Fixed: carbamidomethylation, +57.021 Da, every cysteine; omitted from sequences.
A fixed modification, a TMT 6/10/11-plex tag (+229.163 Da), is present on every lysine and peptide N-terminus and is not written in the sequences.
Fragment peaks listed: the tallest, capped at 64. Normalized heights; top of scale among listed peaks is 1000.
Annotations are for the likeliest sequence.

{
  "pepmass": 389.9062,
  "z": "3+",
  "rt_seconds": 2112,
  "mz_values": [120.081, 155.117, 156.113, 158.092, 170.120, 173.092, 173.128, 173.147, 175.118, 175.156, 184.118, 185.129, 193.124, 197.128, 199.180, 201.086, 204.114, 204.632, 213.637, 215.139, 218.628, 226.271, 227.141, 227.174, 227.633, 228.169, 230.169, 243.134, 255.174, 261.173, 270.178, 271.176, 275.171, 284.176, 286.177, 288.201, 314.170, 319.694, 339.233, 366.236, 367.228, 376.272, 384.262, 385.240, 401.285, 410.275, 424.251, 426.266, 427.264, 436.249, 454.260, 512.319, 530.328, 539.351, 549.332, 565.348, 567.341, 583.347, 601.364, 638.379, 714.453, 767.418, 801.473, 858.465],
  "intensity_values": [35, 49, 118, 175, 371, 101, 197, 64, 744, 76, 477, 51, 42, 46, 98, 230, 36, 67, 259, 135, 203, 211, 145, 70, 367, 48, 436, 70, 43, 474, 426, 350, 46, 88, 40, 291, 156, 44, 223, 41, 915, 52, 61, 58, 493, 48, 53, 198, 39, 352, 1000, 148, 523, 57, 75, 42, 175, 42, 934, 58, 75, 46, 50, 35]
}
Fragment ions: y1 +R at 175.118, y2 +L at 288.201, y3 +I at 401.285, y4 +E at 530.328, y5 +A at 601.364, y6 +L at 714.453, y7 +S at 801.473, b1 +H at 367.228, b1^2 at 184.118, b2 +S at 454.260, b2^2 at 227.633, b3 +L at 567.341, b3^2 at 284.176, b4 +A at 638.379, b4^2 at 319.694, b5 +E at 767.418, y1-NH3 at 158.092, y2-NH3 at 271.176, y3-NH3 at 384.262, y4-H2O at 512.319, b2-H2O at 436.249, b2-H2O^2 at 218.628, b3-H2O at 549.332, b3-H2O^2 at 275.171, a1 at 339.233, a2 at 426.266, a3 at 539.351, int. AE-CO at 173.092, int. LA at 185.129, int. IL-CO at 199.180, int. AE at 201.086, int. EI-CO at 215.139, int. IL at 227.174, int. EI at 243.134, int. LAE at 314.170, tag ion at 230.169
Candidate: HSLAEILR
P(correct): 0.99
Other candidates: none
Mods: only the fixed ones
Formula: C49[13C]4H91N14[15N]O14
Calculated mass: 1166.6974 Da
Mass error: -0.6 ppm
Matched intensity: 75%
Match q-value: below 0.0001
Taxon: Homo sapiens
Order taken from the database: none

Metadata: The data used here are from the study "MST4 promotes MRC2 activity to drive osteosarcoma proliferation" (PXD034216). Species: Homo sapiens. Conditions of this sample: strain: SaOS-2; material: osteosarcoma cells; tmt mix: MST4 overexpression and empty vector control, three replicates each. The proteins were cleaved with trypsin. For these measurements the instrument was Orbitrap Fusion and fragmentation was done by HCD.